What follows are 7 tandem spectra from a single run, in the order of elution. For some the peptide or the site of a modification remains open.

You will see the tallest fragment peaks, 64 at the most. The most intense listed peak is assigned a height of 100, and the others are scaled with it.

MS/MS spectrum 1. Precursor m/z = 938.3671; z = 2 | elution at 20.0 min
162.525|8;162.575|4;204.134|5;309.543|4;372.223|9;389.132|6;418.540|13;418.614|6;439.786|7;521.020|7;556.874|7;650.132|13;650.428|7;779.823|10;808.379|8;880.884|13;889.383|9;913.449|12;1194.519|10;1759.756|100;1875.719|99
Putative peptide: DSDAMETEDKAGSS[Phospho]PAGK 40%; alternatively DSDAMETEDKAGS[Phospho]SPAGK 15%
The fragments leave the site open.
What each peak is (top candidate): {"204.134": "y2", "372.223": "y4", "779.823": "y15²⁺", "389.132": "b4", "889.383": "p-H3PO4²⁺"}

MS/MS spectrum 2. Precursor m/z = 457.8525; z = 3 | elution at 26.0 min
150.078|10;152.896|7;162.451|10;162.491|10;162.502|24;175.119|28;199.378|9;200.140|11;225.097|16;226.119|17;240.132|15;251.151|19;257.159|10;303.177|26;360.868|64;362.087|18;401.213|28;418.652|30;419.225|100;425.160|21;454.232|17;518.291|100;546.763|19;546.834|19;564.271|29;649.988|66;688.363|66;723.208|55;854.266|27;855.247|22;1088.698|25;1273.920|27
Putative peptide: SHS[Phospho]MEAMVGSQK 85%
PTMs: phosphorylation on S3
Molecular formula: C51H87N16O22PS2
Precursor mass error: -0.2 ppm
Matched intensity: 38%
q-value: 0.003
What each peak is: {"419.225": "y4", "518.291": "y5", "225.097": "b2", "723.208": "b6", "854.266": "b7", "257.159": "y2-H2O", "401.213": "y4-H2O", "425.160": "b4-H3PO4"}

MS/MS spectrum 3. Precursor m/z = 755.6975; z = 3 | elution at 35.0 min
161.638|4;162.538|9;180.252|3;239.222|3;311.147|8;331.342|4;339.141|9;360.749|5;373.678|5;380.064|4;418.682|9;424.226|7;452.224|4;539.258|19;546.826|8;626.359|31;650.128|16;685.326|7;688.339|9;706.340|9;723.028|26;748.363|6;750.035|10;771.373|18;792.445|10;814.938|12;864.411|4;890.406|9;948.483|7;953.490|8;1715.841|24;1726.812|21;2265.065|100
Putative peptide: SGGHLSPGSPVQRDPS[Phospho]PPAVSR 90%
PTMs: phosphorylation on S16
Molecular formula: C92H150N31O34P
Precursor mass error: +0.3 ppm
Matched intensity: 68%
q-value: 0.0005
What each peak is: {"626.359": "y6", "890.406": "y8", "1726.812": "y16", "339.141": "b4", "452.224": "b5", "539.258": "b6", "688.339": "b14²⁺", "792.445": "y8-H3PO4", "814.938": "y16-H3PO4²⁺", "771.373": "b16-H3PO4²⁺", "953.490": "b20-H3PO4²⁺", "311.147": "a4", "424.226": "a5", "723.028": "p-H3PO4³⁺", "2265.065": "p"}

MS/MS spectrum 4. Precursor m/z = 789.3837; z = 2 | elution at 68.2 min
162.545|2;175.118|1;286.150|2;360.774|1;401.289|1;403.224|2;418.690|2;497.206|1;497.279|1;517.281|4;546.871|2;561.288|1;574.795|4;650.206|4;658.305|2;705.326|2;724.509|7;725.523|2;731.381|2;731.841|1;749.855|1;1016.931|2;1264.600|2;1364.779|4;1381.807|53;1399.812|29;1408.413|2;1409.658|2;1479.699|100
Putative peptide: REPS[Phospho]HS[Phospho]PILILR 90%
PTMs: phosphorylation on S4 and phosphorylation on S6
Molecular formula: C63H110N20O23P2
Precursor mass error: +0.0 ppm
Matched intensity: 5%
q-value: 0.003
What each peak is: {"175.118": "y1", "401.289": "y3", "724.509": "y6", "286.150": "b2"}

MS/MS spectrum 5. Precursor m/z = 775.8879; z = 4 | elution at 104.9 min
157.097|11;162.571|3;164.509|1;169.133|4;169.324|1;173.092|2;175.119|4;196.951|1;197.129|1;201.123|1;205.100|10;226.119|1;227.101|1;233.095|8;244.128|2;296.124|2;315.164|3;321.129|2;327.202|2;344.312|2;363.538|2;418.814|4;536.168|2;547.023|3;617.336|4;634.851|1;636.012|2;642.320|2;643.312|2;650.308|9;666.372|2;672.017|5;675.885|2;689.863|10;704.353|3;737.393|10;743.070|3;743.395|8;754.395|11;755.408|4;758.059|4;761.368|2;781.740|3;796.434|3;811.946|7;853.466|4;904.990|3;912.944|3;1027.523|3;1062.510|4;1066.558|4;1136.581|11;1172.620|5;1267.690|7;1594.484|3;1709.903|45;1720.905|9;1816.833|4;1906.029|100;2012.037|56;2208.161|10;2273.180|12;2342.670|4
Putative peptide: TMATAALAAS[Phospho]PEPVSNLQGPFLVHGEQKR 85%
PTMs: phosphorylation on S10
Molecular formula: C132H215N38O44PS
Precursor mass error: +0.4 ppm
Matched intensity: 52%
What each peak is: {"175.119": "y1", "617.336": "y5", "754.395": "y6", "853.466": "y7", "1267.690": "y11", "811.946": "y14²⁺", "1709.903": "y15", "904.990": "y16²⁺", "1906.029": "y17", "636.012": "y17³⁺", "1066.558": "y19²⁺", "233.095": "b2", "689.863": "y12-NH3²⁺", "642.320": "b7-H2O", "1816.833": "b18-NH3", "205.100": "a2", "169.133": "internal PV-CO", "173.092": "internal AT", "197.129": "internal PV", "226.119": "internal ATA-H2O", "227.101": "internal PE", "244.128": "internal ATA", "315.164": "internal SNL", "327.202": "internal AALA"}

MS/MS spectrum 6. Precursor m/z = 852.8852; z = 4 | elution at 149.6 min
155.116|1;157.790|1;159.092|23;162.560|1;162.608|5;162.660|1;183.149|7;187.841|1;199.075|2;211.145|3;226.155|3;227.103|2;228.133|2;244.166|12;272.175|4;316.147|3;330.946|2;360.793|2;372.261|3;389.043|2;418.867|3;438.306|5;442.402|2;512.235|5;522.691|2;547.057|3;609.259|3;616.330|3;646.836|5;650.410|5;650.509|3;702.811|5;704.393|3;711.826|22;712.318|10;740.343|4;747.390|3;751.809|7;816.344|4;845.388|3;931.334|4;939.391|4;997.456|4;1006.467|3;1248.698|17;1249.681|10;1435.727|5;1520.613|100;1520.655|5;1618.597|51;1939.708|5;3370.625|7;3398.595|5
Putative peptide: KVPIPEGLDLDAWINEPPSES[Phospho]ES[Phospho]EDEKPK 30%; alternatively KVPIPEGLDLDAWINEPPS[Phospho]ESES[Phospho]EDEKPK 30%; alternatively KVPIPEGLDLDAWINEPPS[Phospho]ES[Phospho]ESEDEKPK 30%
The fragments leave the site open.
What each peak is (top candidate): {"244.166": "y2", "372.261": "y3", "616.330": "y5", "1618.597": "y13", "931.334": "y15²⁺", "438.306": "b4", "1248.698": "b12", "226.155": "y2-H2O", "1520.613": "y13-H3PO4", "211.145": "b2-NH3", "704.393": "b7-NH3", "227.103": "internal PE", "228.133": "internal IN", "512.235": "internal PEGLD", "159.092": "W immonium"}

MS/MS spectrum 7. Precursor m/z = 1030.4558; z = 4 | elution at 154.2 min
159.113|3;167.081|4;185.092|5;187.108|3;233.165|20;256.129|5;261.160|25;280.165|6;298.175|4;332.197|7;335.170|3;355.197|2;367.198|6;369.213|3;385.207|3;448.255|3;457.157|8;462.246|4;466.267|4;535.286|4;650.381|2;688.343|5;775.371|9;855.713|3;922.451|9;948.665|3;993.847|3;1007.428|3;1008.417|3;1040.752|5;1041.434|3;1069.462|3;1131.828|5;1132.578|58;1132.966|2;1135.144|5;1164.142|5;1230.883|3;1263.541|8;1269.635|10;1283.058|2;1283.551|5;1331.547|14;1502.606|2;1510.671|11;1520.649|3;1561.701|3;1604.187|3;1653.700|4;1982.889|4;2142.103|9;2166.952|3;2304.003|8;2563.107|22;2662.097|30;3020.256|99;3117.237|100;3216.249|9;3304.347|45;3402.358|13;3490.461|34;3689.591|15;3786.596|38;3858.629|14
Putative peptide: FLAPSISVSVPEDDPYHS[Phospho]DEEYYEHPLFSPEWTR 85%
PTMs: phosphorylation on S18
Molecular formula: C186H257N42O63P
Precursor mass error: +0.1 ppm
Matched intensity: 62%
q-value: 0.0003
What each peak is: {"462.246": "y3", "688.343": "y5", "775.371": "y6", "922.451": "y7", "1132.578": "y9", "1269.635": "y10", "1982.889": "y15", "1132.966": "y17²⁺", "2662.097": "y20", "1331.547": "y20²⁺", "3304.347": "y26", "1135.144": "y27³⁺", "3490.461": "y28", "1164.142": "y28³⁺", "3858.629": "y32", "261.160": "b2", "332.197": "b3", "2166.952": "y17-H3PO4", "2304.003": "y18-H3PO4", "3020.256": "y24-H3PO4", "3689.591": "y31-H3PO4", "233.165": "a2", "159.113": "internal SV-CO", "167.081": "internal PS-H2O", "185.092": "internal PS", "187.108": "internal SV", "256.129": "internal APS", "280.165": "internal PSI-H2O", "298.175": "internal PSI", "369.213": "internal LAPS", "385.207": "internal PSIS", "457.157": "internal PEDD"}

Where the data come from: In terms of species, the sample is from Carassius carassius. The proteins had been digested by trypsin. Recorded on Q Exactive.